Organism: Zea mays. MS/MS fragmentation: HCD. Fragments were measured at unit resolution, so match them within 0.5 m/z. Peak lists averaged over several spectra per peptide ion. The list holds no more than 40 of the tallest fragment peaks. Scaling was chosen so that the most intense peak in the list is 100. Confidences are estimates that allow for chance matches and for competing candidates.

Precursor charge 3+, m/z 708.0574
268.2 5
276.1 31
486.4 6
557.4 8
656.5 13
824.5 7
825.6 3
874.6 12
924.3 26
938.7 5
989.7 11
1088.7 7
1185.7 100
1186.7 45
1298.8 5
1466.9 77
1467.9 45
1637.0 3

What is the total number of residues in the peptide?
It contains 19 residues.

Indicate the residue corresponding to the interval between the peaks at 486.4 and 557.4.
A gap of 71.0 fits alanine (A), residue mass 71.0.

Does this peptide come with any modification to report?
Yes, oxidation on M1.

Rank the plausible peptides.
M(+15.99)QPIAVPAIPVDEIREVTK
Match probability: 99%

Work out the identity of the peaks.
276.1: b2
486.4: b4
557.4: b5
656.5: b6
824.5: b8
825.6: b8+i
874.6: y7
924.3: y17^2
989.7: y8
1088.7: y9
1185.7: y10
1186.7: y10+i
1298.8: y11
1466.9: y13
1467.9: y13+i
1637.0: y15

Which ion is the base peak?
m/z 1185.7 is assigned as y10, that is, the last 10 residues (PVDEIREVTK), charge 1+.